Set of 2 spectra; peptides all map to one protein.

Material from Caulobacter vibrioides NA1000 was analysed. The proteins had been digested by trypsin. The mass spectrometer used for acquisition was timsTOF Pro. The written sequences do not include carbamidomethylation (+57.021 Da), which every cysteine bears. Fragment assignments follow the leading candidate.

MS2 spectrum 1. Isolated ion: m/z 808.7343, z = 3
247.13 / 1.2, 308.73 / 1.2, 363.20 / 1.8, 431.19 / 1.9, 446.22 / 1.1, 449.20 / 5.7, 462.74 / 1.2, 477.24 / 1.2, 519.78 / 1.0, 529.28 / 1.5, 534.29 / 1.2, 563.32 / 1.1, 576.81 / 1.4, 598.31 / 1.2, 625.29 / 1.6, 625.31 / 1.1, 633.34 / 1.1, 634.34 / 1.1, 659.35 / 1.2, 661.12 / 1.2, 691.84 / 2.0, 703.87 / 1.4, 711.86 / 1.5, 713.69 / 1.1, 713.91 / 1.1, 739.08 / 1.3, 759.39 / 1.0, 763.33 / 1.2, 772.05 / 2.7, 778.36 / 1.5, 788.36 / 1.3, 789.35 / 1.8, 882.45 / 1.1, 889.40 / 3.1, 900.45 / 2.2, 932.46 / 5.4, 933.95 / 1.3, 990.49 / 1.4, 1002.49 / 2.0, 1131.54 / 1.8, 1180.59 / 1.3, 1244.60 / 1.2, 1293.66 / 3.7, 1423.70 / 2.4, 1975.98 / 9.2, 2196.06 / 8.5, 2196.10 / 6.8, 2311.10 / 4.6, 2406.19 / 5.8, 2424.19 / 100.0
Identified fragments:
* 363.20 = y3
* 431.19 = b4-H2O
* 449.20 = b4
* 625.29 = y5
* 711.86 = b12++
* 759.39 = b13-H2O++
* 778.36 = b7
* 788.36 = y6
* 889.40 = y7
* 900.45 = b15++
* 1002.49 = y8
* 1131.54 = y9
* 1180.59 = b10
* 1244.60 = y10
* 1293.66 = b11
* 1975.98 = y16
* 2196.06 = y18
* 2311.10 = y19
* 2424.19 = p
Candidate: LDGYITDKHHLELTYFDTSR
Certainty: confident

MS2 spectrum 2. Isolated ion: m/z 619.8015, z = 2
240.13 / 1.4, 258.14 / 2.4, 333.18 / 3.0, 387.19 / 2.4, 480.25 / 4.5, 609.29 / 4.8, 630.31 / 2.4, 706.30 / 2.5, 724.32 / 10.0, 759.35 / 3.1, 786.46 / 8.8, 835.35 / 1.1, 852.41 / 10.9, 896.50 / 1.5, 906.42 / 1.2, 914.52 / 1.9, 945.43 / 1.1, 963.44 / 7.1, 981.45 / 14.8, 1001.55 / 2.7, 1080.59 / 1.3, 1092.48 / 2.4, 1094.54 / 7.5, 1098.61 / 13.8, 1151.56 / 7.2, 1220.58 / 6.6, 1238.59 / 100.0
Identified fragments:
* 240.13 = b3-H2O
* 258.14 = b3
* 333.18 = y3
* 387.19 = b4
* 480.25 = y4
* 609.29 = y5
* 630.31 = b6
* 706.30 = y6-H2O
* 724.32 = y6
* 759.35 = b7
* 852.41 = y7
* 906.42 = b8
* 945.43 = b9-H2O
* 963.44 = b9
* 981.45 = y8
* 1092.48 = b10
* 1094.54 = y9
* 1151.56 = y10
* 1238.59 = p
Candidate: SGIEKDEFGEK
Certainty: confident

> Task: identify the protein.
OAR protein (CCNA_00974, A0A0H3C6X0).

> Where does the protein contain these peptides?
LDGYITDKHHLELTYFDTSR (356-375), SGIEKDEFGEK (1016-1026).

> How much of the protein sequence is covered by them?
Sequence coverage: 31/1055 residues, 3%.